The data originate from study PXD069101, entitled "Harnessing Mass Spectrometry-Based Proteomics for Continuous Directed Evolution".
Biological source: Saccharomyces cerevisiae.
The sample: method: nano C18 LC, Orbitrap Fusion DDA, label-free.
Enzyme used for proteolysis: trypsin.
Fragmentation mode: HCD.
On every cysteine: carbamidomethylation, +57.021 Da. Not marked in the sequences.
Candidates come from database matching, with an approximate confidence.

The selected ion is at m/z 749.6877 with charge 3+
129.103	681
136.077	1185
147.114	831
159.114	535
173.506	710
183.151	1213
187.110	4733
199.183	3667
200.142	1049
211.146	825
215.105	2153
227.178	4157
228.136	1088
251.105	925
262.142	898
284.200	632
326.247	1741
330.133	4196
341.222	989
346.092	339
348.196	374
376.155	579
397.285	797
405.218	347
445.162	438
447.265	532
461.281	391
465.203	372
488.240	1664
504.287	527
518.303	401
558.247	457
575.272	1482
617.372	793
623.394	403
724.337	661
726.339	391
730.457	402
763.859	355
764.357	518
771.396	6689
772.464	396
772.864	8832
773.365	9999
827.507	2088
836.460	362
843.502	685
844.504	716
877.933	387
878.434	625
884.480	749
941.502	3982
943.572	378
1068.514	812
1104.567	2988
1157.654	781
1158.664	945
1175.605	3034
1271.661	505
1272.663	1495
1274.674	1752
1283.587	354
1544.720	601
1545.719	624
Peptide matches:
1. DVDYPIPPNHEMIFTTDDK (90%)
Modifications: none
Calculated mass: 2246.0201 Da
Intensity explained: 41%
Source protein: Pyruvate kinase 1 (CDC19, P00549)
Observed mass: 2246.041 Da
Termini: one end was not made by the enzyme
Peak identities: 129.103 is y1-H2O | 136.077 is Imm-Y | 147.114 is y1 | 187.110 is a2 | 215.105 is b2 | 262.142 is y2 | 330.133 is b3 | 376.155 is internal DYP | 465.203 is internal FTTD | 724.337 is y12++ | 726.339 is y6 | 763.859 is y13-H2O++ | 764.357 is y13-NH3++ | 772.864 is y13++ | 773.365 is y13++ iso1 | 877.933 is y15++ | 878.434 is y15++ iso1 | 1544.720 is y13 | 1545.719 is y13 iso1